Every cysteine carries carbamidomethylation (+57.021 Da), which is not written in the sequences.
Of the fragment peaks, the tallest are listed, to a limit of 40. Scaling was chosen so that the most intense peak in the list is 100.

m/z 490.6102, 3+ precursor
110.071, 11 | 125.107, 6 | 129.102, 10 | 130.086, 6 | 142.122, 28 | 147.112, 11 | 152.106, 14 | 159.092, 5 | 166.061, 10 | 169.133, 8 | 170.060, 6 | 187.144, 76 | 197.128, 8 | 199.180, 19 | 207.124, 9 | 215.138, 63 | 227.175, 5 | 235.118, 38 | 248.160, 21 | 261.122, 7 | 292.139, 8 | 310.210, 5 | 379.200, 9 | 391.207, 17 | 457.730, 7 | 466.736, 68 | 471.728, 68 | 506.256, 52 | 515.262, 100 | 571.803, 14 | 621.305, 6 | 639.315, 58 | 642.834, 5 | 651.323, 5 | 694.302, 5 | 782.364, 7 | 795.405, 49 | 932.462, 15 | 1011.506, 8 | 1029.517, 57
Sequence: LTIIPHGVPYMTK
Chance of being right: 0.99
Mods: none
Calculated monoisotopic mass: 1468.8112 Da
Mass error: -1.7 ppm
Explained intensity: 82%
Bonds covered: 9 of 12
Neutral mass: 1468.809 Da
Order taken from the database: L1-T2, G7-V8, P9-Y10
Matched peaks: 515.262 -> y9²⁺ | 187.144 -> a2 | 466.736 -> y8²⁺ | 215.138 -> b2 | 639.315 -> y5 | 1029.517 -> y9 | 506.256 -> y9-H2O²⁺ | 795.405 -> y7 | 235.118 -> PH internal | 248.160 -> y2 | 199.180 -> II-CO internal | 391.207 -> PHGV internal | 932.462 -> y8 | 571.803 -> y10²⁺ | 147.112 -> y1 | 110.071 -> immonium H | 129.102 -> y1-H2O | 379.200 -> y3 | 207.124 -> PH-CO internal | 292.139 -> PHG internal | 197.128 -> b2-H2O | 1011.506 -> y9-H2O | 457.730 -> y8-H2O²⁺ | 261.122 -> PY internal | 621.305 -> y5-H2O | 130.086 -> y1-NH3 | 227.175 -> II internal | 651.323 -> PHGVPY internal | 310.210 -> b3-H2O

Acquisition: Resource study generating reference LC-MS/MS spectra for synthetic tryptic peptides covering nearly all canonical human gene products. Peptide pools are measured with different fragmentation schemes; there are no biological conditions. The sample: run type: standard. Acquired with HCD fragmentation. Material: synthetic peptides.